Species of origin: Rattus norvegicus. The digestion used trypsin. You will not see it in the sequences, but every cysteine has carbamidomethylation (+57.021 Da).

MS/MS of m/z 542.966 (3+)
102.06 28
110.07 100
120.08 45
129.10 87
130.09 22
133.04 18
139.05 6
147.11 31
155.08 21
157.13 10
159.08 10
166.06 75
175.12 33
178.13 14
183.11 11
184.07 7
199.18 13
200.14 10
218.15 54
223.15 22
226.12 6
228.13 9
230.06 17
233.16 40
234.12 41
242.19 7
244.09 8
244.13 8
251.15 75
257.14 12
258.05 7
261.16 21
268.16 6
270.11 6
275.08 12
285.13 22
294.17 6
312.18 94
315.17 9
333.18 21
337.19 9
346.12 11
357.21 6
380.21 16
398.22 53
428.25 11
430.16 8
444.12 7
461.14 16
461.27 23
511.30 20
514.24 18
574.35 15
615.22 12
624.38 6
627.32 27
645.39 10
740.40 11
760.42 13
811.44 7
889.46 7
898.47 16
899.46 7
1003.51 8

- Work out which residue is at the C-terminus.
  The residue is lysine (K).

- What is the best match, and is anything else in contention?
  - IHFLLNEDALKDAK, very strong, 99%

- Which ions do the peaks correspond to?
  102.06 is Imm-E; 110.07 is Imm-H; 120.08 is Imm-F; 129.10 is y1-H2O; 130.09 is y1-NH3; 147.11 is y1; 200.14 is y2-H2O; 218.15 is y2; 223.15 is a2; 228.13 is internal-LN; 233.16 is internal-FL-CO; 242.19 is internal-LK; 244.09 is internal-NE; 244.13 is internal-KD; 251.15 is b2; 257.14 is internal-HF-CO; 261.16 is internal-FL; 285.13 is internal-HF; 315.17 is y3-H2O; 333.18 is y3; 357.21 is internal-LKD; 380.21 is b3-H2O; 398.22 is b3; 428.25 is internal-DALK; 430.16 is internal-NEDA; 461.27 is y4; 511.30 is b4; 574.35 is y5; 624.38 is b5; 645.39 is y6; 760.42 is y7; 889.46 is y8; 1003.51 is y9

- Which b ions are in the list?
  b2, b3, b4 and b5.

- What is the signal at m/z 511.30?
  mz=511.30; ion=b4; description=the first 4 residues (IHFL), charge 1+

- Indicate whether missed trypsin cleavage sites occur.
  1 found, after K11.

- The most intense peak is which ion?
  The peak at m/z 110.07 comes from Imm-H, that is, the immonium ion of histidine.